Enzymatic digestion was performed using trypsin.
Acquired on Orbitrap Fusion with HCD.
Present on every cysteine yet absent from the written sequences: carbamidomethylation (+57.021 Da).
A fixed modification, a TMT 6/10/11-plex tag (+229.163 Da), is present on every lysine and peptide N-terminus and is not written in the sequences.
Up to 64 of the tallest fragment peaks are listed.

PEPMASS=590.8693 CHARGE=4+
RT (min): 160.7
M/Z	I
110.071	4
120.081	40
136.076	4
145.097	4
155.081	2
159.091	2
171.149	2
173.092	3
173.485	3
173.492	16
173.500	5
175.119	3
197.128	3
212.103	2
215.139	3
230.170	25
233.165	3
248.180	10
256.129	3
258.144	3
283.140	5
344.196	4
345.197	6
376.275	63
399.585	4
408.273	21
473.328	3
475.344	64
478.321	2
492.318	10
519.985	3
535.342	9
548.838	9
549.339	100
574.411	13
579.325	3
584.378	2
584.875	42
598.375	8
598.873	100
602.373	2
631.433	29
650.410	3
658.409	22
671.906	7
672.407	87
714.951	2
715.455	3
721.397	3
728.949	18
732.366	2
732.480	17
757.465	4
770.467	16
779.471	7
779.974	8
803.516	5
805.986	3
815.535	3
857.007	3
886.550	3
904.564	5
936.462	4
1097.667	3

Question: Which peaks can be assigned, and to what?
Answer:
b_6^2: 549.339
b_7^2: 598.873
b_8^2: 672.407
y_2: 475.344
y_1: 376.275
F immonium: 120.081
y_4: 631.433
cleaved tag: 230.170
b_3^2: 408.273
b_9^2: 728.949
y_5: 732.480
b_10-H2O^2: 770.467
y_3: 574.411
b_5^2: 492.318
b_10^2 isotope: 779.974
b_10^2: 779.471
b_1: 345.197
y_7: 904.564
int PAN: 283.140
y_6: 803.516
int TA-CO: 145.097
y_7-H2O: 886.550
int IT-H2O: 197.128
int TA: 173.092
b_3: 815.535
int IT: 215.139
b_6: 1097.667
b_12-NH3^2: 857.007
y_5-NH3: 715.455
int TGV: 258.144
b_11-H2O^2: 805.986
int TA-H2O: 155.081

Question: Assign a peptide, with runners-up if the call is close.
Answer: DIKPANVFITATGVVK (confident, 99%)

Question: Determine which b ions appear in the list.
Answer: b1, b3, b5, b6, b7, b8, b9 and b10.

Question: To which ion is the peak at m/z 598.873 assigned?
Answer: For m/z 598.873, the assignment is b_7^2: the first 7 residues (DIKPANV), charge 2+.